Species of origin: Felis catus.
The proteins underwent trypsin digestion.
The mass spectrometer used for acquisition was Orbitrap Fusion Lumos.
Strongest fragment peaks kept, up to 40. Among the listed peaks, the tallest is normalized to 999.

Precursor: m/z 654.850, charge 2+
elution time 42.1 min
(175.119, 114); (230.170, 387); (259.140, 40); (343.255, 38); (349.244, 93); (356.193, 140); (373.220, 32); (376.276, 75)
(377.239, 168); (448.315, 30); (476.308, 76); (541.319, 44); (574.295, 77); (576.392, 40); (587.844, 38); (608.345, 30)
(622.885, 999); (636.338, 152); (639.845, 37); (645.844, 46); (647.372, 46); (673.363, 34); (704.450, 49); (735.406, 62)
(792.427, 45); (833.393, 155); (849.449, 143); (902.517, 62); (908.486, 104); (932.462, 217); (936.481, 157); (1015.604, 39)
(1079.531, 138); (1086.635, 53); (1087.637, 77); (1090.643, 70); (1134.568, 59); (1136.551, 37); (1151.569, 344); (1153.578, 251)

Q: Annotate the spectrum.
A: {"y1": 175.119, "y3": 373.220, "y5^2": 259.140, "y6": 574.295, "y7": 673.363, "y8": 833.393, "y9": 932.462, "b1": 377.239, "b2": 476.308, "b3": 636.338, "b4": 735.406, "b5": 792.427, "b6": 849.449, "b7": 936.481, "y3-NH3": 356.193, "a1": 349.244, "a2": 448.315, "a3": 608.345, "a7": 908.486, "parent-H2O^2": 645.844, "tag ion": 230.170}

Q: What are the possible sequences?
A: [TMT6plex]-FVC[Carbamidomethyl]VGGSPTR
Estimated confidence: 99%

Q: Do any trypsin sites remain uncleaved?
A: It has none.

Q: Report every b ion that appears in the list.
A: b1, b2, b3, b4, b5, b6 and b7.